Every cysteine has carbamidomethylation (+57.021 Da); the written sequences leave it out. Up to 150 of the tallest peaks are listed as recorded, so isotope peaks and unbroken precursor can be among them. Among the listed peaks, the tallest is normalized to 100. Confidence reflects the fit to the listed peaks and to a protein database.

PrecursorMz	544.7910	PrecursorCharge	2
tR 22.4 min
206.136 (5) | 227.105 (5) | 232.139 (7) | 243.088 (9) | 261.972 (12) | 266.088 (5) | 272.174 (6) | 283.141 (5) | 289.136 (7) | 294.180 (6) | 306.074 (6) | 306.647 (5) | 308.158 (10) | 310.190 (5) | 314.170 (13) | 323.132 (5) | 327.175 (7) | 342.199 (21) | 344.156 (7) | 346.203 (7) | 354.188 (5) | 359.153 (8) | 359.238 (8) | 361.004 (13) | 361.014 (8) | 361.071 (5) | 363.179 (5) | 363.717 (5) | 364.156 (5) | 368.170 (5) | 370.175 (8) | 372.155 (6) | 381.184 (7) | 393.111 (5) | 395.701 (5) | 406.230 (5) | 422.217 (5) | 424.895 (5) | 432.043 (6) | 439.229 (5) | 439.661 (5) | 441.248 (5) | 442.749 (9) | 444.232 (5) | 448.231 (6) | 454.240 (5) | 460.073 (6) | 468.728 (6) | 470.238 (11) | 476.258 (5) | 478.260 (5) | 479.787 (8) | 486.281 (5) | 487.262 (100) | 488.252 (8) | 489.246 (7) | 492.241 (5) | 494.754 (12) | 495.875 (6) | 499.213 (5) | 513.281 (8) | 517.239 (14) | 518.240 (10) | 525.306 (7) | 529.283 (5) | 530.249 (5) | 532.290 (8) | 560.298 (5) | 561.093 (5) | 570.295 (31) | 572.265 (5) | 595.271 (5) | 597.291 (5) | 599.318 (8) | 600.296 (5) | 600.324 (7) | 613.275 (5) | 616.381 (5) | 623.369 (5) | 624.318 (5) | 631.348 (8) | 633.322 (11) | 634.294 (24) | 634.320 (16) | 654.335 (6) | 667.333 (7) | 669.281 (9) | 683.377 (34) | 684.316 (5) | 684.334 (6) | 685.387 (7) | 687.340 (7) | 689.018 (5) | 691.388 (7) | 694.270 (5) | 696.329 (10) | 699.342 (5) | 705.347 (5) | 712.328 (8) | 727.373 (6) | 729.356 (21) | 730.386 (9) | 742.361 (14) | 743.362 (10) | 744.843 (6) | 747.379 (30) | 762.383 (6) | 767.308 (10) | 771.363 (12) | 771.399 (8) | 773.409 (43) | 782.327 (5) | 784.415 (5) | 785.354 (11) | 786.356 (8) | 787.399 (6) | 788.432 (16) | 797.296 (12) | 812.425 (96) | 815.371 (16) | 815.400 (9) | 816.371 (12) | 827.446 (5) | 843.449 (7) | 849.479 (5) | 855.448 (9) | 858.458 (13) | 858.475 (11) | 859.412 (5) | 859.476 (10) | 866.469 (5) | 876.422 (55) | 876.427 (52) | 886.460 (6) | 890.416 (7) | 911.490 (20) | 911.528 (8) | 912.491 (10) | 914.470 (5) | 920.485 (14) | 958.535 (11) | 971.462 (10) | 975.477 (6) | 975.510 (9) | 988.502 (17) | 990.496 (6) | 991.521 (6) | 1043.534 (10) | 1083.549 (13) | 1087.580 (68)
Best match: LVELM(+15.99)PQSR
Chance of being right: 99%
Modified residues: oxidation on M5
Formula: C46H81N13O15S
Calculated mass: 1087.5696 Da
Error: -2.0 ppm
Backbone bonds with an ion: 7 of 8
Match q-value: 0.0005
Protein match: High-affinity zinc uptake system protein ZnuA (znuA, P39172)
Position in protein: 162-170
Organism: Escherichia coli
Marked peaks: 342.199 b3 | 470.238 y4-NH3 | 487.262 y4 | 488.252 y8²⁺ | 570.295 y5-CH4SO | 634.294 y5 | 683.377 y6-CH4SO | 729.356 y6-H2O | 747.379 y6 | 812.425 y7-CH4SO | 827.446 b7 | 859.412 y7-NH3 | 876.422 y7 | 911.490 y8-CH4SO | 912.491 y8-CH4SO+i | 914.470 b8 | 975.477 y8

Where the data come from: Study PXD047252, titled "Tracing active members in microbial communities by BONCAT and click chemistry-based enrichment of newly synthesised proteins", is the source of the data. The study covers Saccharomyces cerevisiae and Escherichia coli str. K-12 substr. W3110. Sample conditions: extract: newly synthesised protein eluate (amino acid-blocked streptavidin beads). Proteolysis was carried out with trypsin. Mass spectrometer used: Bruker Daltonics timsTOF series.